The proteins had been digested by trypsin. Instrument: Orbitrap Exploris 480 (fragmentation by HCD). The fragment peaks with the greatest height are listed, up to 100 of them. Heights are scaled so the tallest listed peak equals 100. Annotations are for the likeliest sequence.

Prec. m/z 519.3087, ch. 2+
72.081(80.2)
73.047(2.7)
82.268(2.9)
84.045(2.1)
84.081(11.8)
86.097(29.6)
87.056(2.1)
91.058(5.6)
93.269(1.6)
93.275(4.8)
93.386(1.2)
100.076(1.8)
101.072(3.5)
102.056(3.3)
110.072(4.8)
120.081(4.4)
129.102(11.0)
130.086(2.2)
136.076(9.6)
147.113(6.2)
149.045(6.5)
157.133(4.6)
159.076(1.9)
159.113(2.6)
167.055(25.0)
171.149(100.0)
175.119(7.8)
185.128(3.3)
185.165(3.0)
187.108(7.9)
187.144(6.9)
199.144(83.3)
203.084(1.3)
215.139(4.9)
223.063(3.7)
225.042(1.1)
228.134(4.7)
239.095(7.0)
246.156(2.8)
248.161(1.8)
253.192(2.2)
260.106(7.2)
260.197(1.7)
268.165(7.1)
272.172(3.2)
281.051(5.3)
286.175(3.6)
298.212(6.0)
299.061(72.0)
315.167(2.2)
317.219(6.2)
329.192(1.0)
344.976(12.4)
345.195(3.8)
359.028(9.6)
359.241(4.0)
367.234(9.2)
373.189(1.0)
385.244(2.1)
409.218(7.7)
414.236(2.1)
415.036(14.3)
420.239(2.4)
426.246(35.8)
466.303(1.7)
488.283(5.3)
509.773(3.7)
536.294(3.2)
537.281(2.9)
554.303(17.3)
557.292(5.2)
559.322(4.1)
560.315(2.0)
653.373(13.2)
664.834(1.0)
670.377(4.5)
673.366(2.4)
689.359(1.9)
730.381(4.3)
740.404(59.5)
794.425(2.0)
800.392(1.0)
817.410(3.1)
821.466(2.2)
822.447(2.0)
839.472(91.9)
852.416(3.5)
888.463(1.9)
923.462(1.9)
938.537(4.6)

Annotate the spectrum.
175.12: y1 +R, 272.17: y2 +P, 329.19: y3 +G, 426.25: y4 +P, 554.30: y5 +Q, 653.37: y6 +V, 740.40: y7 +S, 839.47: y8 +V, 420.24: y8^2+, 938.54: y9 +V, 199.14: b2 +VV, 298.21: b3 +V, 385.24: b4 +S, 409.22: y4-NH3, 537.28: y5-NH3, 821.47: y8-H2O, 822.45: y8-NH3, 367.23: b4-H2O, 466.30: b5-H2O, 171.15: a2, 159.11: internal VS-CO, 187.11: internal VS, 228.13: internal VQ, 268.17: internal VVS-H2O, 286.18: internal VVS, 315.17: internal SVQ, 414.24: internal VSVQ, 72.08: imm V, 84.05: imm Q-NH3, 101.07: imm Q

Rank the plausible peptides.
VVVSVQPGPR
Est. probability: 0.99
Probably co-isolated: IAYELQSGR, 2+, precursor 518.77. Ions: 185.13: b2, 560.32: y5, 689.36: y6, 852.42: y7, 923.46: y8